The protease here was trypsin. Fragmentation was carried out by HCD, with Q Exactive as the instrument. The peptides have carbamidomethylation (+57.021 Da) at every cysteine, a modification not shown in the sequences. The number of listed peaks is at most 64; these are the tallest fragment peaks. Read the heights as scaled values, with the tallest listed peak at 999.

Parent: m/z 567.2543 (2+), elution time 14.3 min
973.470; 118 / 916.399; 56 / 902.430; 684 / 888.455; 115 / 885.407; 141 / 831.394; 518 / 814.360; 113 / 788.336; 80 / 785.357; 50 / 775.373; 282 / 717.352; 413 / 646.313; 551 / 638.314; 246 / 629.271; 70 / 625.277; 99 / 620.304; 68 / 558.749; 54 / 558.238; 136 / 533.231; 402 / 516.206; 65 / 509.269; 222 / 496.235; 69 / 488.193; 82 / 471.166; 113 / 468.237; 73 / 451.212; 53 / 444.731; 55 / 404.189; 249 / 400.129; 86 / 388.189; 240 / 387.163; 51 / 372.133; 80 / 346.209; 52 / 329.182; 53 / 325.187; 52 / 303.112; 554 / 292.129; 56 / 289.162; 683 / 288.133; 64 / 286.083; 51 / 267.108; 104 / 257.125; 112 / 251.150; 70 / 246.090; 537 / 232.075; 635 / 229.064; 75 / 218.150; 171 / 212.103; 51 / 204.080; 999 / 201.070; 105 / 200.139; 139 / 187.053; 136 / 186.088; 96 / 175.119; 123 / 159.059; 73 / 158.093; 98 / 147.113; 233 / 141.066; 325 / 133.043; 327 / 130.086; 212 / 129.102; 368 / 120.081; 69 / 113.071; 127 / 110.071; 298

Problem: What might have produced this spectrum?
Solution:
  CAANALEN[Deamidated]GGR [firm, 98%]

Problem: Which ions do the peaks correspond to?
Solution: 204.080 (a2), 902.430 (y9), 289.162 (y3), 232.075 (b2), 303.112 (b3), 646.313 (y6), 831.394 (y8), 717.352 (y7), 533.231 (y5), 133.043 (a1), 404.189 (y4), 885.407 (y9-NH3), 175.119 (y1), 973.470 (y10), 471.166 (b5-NH3), 257.125 (internal AAN), 158.093 (y1-NH3), 186.088 (internal AN), 400.129 (b4-NH3), 488.193 (b5), 516.206 (y5-NH3), 387.163 (y4-NH3)

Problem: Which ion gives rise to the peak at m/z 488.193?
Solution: Identity of m/z 488.193: b5 - the first 5 residues (CAANA), charge 1+.

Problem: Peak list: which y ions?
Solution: y1, y3, y4, y5, y6, y7, y8, y9 and y10.

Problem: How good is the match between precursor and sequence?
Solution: We calculate m/z 567.2538, so the error is +0.8 ppm.